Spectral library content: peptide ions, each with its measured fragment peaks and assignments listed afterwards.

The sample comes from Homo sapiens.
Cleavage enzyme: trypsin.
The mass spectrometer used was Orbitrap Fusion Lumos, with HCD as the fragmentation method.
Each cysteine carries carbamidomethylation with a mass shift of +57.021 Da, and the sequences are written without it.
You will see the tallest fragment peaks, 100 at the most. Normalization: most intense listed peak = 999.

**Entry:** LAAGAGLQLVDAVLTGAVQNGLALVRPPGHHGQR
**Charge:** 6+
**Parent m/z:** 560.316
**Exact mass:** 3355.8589
120.081 | 29
129.066 | 25
136.076 | 30
143.118 | 26
157.133 | 41 "a2"
159.076 | 28
178.402 | 34
178.405 | 191
178.410 | 999
178.414 | 41
185.128 | 60 "b2"
185.165 | 27
187.071 | 19
199.788 | 18
213.160 | 17
215.103 | 18
215.139 | 27
228.134 | 28 "internal GAV"
230.113 | 46 "internal TGA"
249.133 | 17 "y4^2+"
254.150 | 20
286.139 | 69 "internal VDA"
301.187 | 17
341.697 | 51
342.213 | 22
370.209 | 19 "internal AGLQ"
384.223 | 24 "b5"
398.239 | 39
399.223 | 36 "internal LVDA"
413.250 | 23 "a6"
430.738 | 22
441.245 | 106 "b6"
447.773 | 39
448.233 | 28
459.758 | 42
498.951 | 28 "y14^3+"
499.285 | 33 "y14^3+ isotope"
505.788 | 17
517.033 | 27
517.285 | 64
517.535 | 43
519.270 | 44
521.276 | 34 "y9^2+"
525.756 | 21
536.319 | 21 "b7-H2O"
536.965 | 71 "y15^3+"
540.805 | 36
545.306 | 20
545.556 | 45
554.329 | 53 "b7"
557.983 | 17
565.287 | 94
565.820 | 17
570.809 | 41 "y10^2+"
571.311 | 41 "y10^2+ isotope"
571.354 | 18
573.648 | 89
573.978 | 122
579.651 | 126 "y16^3+"
590.339 | 32
612.334 | 18
612.674 | 65 "y17^3+"
626.349 | 18
627.352 | 121 "y11^2+"
636.688 | 19
637.353 | 30
655.360 | 94 "y19^3+"
662.870 | 261 "y12^2+"
665.123 | 22
669.626 | 30
678.372 | 26
682.387 | 123 "b8"
689.042 | 73 "y20^3+"
689.377 | 124 "y20^3+ isotope"
717.413 | 25
719.411 | 46 "y13^2+"
719.913 | 53 "y13^2+ isotope"
721.066 | 25
726.737 | 42 "y21^3+"
727.071 | 68 "y21^3+ isotope"
747.922 | 72 "y14^2+"
781.272 | 23
795.471 | 82 "b9"
804.944 | 110 "y15^2+"
860.459 | 39 "y16-NH3^2+"
868.973 | 87 "y16^2+"
869.474 | 115 "y16^2+ isotope"
885.441 | 27 "y8"
918.508 | 26 "y17^2+"
919.510 | 33
929.439 | 19
937.419 | 33
982.535 | 35 "y19^2+"
1009.565 | 25 "b11"
1080.602 | 45 "b12"
1179.669 | 30 "b13"
1821.701 | 53
1886.869 | 22
1887.044 | 44
1888.352 | 23
Confidence: very strong, 99%